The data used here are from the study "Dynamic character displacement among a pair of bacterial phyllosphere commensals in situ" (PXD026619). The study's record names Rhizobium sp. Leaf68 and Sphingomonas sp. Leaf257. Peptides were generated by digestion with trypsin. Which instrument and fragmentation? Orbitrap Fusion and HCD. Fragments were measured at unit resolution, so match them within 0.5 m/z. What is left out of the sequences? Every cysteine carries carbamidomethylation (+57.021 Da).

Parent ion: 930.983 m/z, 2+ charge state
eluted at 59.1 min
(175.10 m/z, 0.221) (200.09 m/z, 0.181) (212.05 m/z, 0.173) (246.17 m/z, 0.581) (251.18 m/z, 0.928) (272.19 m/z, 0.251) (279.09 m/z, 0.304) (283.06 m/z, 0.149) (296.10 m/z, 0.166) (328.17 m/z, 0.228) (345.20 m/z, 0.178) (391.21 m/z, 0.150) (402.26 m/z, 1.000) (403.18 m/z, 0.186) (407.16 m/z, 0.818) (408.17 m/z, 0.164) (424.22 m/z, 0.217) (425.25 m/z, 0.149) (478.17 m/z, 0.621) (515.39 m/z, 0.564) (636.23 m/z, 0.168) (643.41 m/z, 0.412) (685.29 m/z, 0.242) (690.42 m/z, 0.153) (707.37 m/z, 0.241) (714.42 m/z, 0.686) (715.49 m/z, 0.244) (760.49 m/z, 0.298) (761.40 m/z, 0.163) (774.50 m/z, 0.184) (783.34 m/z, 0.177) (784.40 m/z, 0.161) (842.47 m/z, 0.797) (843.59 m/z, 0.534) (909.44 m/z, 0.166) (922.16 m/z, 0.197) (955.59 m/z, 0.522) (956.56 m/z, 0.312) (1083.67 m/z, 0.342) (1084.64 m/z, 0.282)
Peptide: DYQAQTAQIQAQIGVAR (firm)
Theoretical neutral mass: 1859.9490 Da
Explained intensity: 78%
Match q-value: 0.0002
From protein: HlyD family secretion protein (N4G62_05415, A0ABU5LNE6)
Position in protein: 111-127
Order taken from the database: D1-Y2, Q5-T6
Matched peaks:
y1	175.10
y2	246.17
a2	251.18
b2	279.09
y3-17	328.17
y3	345.20
y4	402.26
y4 13C	403.18
b3	407.16
b3 13C	408.17
b4	478.17
y5	515.39
y6	643.41
b6-17	690.42
b6	707.37
y7	714.42
y7 13C	715.49
y8	842.47
y8 13C	843.59
prec-18(2+)	922.16
y9	955.59
y9 13C	956.56
y10	1083.67
y10 13C	1084.64